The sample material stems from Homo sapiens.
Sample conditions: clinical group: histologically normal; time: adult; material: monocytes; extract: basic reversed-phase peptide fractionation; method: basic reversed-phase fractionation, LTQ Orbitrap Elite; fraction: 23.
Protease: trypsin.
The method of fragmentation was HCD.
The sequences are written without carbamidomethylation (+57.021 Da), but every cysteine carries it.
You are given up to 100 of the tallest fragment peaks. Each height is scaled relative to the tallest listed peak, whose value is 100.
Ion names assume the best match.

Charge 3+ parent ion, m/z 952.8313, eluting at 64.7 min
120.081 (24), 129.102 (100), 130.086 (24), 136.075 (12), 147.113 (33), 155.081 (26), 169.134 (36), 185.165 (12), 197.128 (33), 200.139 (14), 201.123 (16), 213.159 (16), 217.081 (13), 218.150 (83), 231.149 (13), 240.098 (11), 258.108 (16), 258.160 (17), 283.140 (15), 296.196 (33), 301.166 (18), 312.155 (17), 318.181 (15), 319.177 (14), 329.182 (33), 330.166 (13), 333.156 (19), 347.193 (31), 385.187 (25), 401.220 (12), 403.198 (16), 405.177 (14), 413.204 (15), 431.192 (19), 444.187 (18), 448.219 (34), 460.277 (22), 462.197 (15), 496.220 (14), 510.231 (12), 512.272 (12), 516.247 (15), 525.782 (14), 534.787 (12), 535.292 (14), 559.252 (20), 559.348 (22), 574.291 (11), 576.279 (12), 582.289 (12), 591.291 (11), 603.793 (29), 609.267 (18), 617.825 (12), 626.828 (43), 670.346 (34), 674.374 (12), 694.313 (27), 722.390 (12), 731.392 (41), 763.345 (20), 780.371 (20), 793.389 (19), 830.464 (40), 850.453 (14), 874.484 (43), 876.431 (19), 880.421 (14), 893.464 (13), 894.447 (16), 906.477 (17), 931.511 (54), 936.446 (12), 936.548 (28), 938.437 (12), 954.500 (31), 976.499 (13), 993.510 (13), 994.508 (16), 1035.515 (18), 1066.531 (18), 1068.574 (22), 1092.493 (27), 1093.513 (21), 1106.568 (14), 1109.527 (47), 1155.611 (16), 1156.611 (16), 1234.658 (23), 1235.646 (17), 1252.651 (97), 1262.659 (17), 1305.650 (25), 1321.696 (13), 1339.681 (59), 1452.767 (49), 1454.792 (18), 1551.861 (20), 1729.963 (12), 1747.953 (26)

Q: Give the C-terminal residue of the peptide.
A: Lysine, symbol K.

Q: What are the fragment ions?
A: 147.113 -> y1 +K | 218.150 -> y2 +A | 347.193 -> y3 +E | 460.277 -> y4 +L | 559.348 -> y5 +V | 674.374 -> y6 +D | 731.392 -> y7 +G | 830.464 -> y8 +V | 931.511 -> y9 +T | 1068.574 -> y10 +H | 534.787 -> y10^2+ | 1155.611 -> y11 +S | 1252.651 -> y12 +P | 626.828 -> y12^2+ | 1339.681 -> y13 +S | 670.346 -> y13^2+ | 1452.767 -> y14 +L | 1747.953 -> y17 +PVV | 874.484 -> y17^2+ | 319.177 -> b2 +[+43.0058]-KF | 448.219 -> b3 +E | 576.279 -> b4 +Q | 780.371 -> b6 +GF | 994.508 -> b8 +IT | 1109.527 -> b9 +D | 603.793 -> b10^2+ +P | 1305.650 -> b11 +V | 129.102 -> y1-18 | 130.086 -> y1-17 | 200.139 -> y2-18 | 201.123 -> y2-17 | 329.182 -> y3-18 | 330.166 -> y3-17 | 525.782 -> y10-18^2+ | 617.825 -> y12-18^2+ | 1729.963 -> y17-18 | 301.166 -> b2-18 | 431.192 -> b3-17 | 559.252 -> b4-17 | 763.345 -> b6-17 | 876.431 -> b7-17 | 976.499 -> b8-18 | 1092.493 -> b9-17 | 169.134 -> internal PV-28 | 185.165 -> internal VL-28 | 197.128 -> internal PV | 213.159 -> internal VL | 217.081 -> internal TD | 240.098 -> internal EQ-18 | 258.108 -> internal EQ | 296.196 -> internal PVV | 312.155 -> internal DPV | 318.181 -> internal GFI | 333.156 -> internal QGF | 405.177 -> internal FEQ | 413.204 -> internal TDPV | 462.197 -> internal FEQG | 120.081 -> F immonium | 535.292 -> y10^2+ 13C | 1156.611 -> y11 13C

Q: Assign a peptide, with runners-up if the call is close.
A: [+43.0058]-KFEQGFITDPVVLSPSHTVGDVLEAK, probability 99%